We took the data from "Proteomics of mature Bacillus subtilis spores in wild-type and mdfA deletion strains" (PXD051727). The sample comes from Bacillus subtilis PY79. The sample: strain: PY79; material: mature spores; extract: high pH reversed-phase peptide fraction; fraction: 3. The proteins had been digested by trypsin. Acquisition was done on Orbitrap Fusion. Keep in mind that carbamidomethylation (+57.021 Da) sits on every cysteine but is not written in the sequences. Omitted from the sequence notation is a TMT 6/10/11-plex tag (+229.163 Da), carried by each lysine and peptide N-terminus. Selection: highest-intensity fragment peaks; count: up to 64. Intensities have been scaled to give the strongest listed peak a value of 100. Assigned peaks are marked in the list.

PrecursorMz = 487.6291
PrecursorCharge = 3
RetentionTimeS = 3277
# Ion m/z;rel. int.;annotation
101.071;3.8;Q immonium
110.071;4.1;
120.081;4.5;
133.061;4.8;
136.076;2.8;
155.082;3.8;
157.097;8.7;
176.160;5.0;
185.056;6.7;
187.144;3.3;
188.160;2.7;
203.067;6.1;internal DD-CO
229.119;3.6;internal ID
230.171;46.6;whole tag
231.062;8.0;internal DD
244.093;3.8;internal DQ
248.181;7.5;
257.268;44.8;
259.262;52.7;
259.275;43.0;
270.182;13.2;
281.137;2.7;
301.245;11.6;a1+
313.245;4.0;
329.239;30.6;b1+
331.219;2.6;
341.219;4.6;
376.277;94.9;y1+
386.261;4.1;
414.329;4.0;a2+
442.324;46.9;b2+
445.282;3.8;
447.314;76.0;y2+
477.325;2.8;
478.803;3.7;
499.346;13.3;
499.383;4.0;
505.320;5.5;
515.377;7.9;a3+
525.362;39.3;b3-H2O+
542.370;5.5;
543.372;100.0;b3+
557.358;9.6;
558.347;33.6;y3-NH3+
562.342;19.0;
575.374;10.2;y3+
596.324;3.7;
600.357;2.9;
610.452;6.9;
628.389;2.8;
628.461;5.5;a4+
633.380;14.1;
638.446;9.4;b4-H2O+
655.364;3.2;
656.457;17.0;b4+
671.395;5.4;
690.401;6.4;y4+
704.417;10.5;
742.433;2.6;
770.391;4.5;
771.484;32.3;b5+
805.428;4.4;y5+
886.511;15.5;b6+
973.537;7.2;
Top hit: VLTIDDQAK, 99%
Modifications: only the fixed ones | Theoretical neutral mass: 1459.8652 Da | Matched intensity: 63% | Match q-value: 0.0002 | From protein: NAD-dependent malic enzyme 3 (malS, O34389) | Observed mass: 1459.865 Da